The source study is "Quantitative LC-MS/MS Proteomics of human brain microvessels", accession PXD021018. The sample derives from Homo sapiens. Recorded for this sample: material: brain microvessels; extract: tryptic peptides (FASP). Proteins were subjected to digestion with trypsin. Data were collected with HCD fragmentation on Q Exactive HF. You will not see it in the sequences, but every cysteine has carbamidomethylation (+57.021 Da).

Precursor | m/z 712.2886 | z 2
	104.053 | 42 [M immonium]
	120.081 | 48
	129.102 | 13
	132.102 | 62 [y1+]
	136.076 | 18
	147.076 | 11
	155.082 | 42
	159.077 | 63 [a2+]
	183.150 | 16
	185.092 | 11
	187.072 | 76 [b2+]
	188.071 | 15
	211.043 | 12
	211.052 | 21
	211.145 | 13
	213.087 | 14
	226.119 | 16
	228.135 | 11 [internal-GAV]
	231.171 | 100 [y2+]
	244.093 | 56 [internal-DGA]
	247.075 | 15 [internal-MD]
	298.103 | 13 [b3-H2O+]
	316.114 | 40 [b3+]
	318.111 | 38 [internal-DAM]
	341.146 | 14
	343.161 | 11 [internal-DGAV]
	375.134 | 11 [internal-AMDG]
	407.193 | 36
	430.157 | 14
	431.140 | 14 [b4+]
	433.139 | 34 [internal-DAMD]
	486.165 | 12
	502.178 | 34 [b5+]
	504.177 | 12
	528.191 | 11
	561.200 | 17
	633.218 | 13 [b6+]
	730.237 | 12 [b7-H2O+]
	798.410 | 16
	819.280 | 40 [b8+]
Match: DAEDAMDAMDGAVL
P(correct): 0.99
Other contenders: nothing close
Chemical formula: C56H90N14O25S2; Precursor error: -1.2 ppm; Protein's organism: Homo sapiens; Cleavage: one end was not made by the enzyme; Order taken from the database: D1-A2, D7-A8, M9-A12